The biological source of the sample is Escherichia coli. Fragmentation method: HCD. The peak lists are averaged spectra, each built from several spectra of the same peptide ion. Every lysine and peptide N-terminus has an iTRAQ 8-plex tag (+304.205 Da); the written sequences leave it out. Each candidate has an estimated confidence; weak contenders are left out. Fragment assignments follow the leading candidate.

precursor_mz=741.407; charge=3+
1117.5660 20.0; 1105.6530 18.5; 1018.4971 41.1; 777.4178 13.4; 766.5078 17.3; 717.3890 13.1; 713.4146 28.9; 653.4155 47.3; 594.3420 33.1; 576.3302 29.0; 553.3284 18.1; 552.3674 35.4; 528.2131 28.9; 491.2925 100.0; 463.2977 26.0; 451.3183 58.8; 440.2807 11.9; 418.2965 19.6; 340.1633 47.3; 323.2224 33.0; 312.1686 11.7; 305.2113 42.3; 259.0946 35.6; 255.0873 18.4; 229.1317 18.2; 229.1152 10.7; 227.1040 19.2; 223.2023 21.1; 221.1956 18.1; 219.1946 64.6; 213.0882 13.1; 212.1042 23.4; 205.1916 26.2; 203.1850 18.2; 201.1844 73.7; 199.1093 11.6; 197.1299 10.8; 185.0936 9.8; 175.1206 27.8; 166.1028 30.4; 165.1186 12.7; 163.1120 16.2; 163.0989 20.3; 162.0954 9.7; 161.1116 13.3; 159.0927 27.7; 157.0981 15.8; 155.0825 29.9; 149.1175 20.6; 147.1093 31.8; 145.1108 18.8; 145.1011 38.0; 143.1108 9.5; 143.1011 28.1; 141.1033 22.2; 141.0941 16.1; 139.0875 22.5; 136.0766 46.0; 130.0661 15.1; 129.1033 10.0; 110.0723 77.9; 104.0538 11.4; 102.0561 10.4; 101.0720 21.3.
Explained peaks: 101.07 imm. Q; 102.06 imm. E; 159.09 imm. W; 212.10 internal PGG; 305.21 tag ion; 340.16 internal PGGQ; 451.32 y1; 463.30 a1; 491.29 b1; 528.21 internal PEWD; 552.37 y2; 553.33 y8^2; 653.42 y3; 717.39 b3; 1018.50 b5; 1105.65 y8; 1117.57 b6
Best hit: WPEWDVPGGQLTTK
Probability correct: 0.99
Formula: C89[13C]14H156N24[15N]2O28
Monoisotopic mass: 2221.1993 Da
Protein: Glucose-1-phosphatase (agp, P19926)
Location: 61-74
Organism: Escherichia coli